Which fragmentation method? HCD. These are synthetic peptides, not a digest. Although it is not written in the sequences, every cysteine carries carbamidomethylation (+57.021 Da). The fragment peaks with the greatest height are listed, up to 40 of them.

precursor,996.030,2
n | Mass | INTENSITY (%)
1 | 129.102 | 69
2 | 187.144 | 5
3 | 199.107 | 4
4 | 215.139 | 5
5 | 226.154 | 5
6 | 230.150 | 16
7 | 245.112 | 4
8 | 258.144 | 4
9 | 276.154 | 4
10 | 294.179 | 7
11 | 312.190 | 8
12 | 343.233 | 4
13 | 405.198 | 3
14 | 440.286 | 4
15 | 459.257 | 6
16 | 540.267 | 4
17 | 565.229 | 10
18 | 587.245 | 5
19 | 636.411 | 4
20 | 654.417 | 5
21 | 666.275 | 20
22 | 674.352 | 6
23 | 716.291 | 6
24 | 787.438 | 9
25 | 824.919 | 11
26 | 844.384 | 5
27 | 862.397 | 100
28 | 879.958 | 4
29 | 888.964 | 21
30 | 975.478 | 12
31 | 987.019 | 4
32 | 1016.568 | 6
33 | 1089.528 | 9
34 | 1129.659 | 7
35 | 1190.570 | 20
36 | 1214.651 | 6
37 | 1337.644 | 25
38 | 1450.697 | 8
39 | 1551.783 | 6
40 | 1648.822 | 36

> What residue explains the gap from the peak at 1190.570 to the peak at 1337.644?
The residue mass of phenylalanine (F) is 147.068, which matches the gap of 147.074.

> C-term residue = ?
Lysine (K).

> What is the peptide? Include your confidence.
- LTKPTLFTNIPVTCEEK (99%)

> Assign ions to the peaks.
y7 862.397, y1-H2O 129.102, y14 1648.822, y11 1337.644, y15++ 888.964, y10 1190.570, y5 666.275, int(TK) 230.150, y8 975.478, y14++ 824.919, y4 565.229, y9 1089.528, int(PTL) 312.190, int(PTL-H2O) 294.179, b10 1129.659, y13 1551.783, int(PVTCEE) 716.291, b9 1016.568, int(PTLF) 459.257, int(PTLFTN) 674.352, y7-H2O 844.384, int(PVTCE) 587.245, a2 187.144, b6 654.417, b2 215.139, int(KP) 226.154, b6-H2O 636.411, y15-H2O++ 879.958, y2 276.154, b4 440.286, p-H2O++ 987.019, int(PT) 199.107, y2-H2O 258.144, b3 343.233, y3 405.198

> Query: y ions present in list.
y2, y3, y4, y5, y7, y8, y9, y10, y11, y13, y14 and y15.

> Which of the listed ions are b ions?
b2, b3, b4, b6, b9 and b10.

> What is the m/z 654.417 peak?
That's b6 at m/z 654.417, in other words the first 6 residues (LTKPTL), charge 1+.